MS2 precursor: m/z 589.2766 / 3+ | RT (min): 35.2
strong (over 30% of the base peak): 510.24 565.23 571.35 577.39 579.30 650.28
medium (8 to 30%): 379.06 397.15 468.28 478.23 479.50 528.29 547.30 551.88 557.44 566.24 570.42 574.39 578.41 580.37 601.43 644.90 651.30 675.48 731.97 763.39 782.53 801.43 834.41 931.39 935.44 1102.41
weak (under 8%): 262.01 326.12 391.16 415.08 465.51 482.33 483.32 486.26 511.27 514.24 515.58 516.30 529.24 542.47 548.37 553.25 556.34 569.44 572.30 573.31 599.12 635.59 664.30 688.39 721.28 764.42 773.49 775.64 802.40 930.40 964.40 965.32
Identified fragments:
y2: 262.01
y3: 391.16
y4: 478.23
y9^2: 483.32
y5-18: 547.30
b10^2: 551.88
b5-17: 556.34
y5: 565.23
y5 13C: 566.24
b11^2: 601.43
b12^2: 644.90
y6: 664.30
y12^2: 675.48
b13^2: 688.39
y7: 721.28
y13^2: 731.97
y14^2: 782.53
b7: 801.43
b7 13C: 802.40
b8: 930.40
b10: 1102.41
ID: DSTIRVEEN(deam)GVSSESR (95%)
PTMs: deamidation on N9
Error: -2.6 ppm
Bond coverage: 11 of 15
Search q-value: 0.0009

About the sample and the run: Cleaved with trypsin. Spectra were acquired by CID fragmentation; the instrument was LTQ Orbitrap Velos. Fragments were measured at unit resolution, so match them within 0.5 m/z.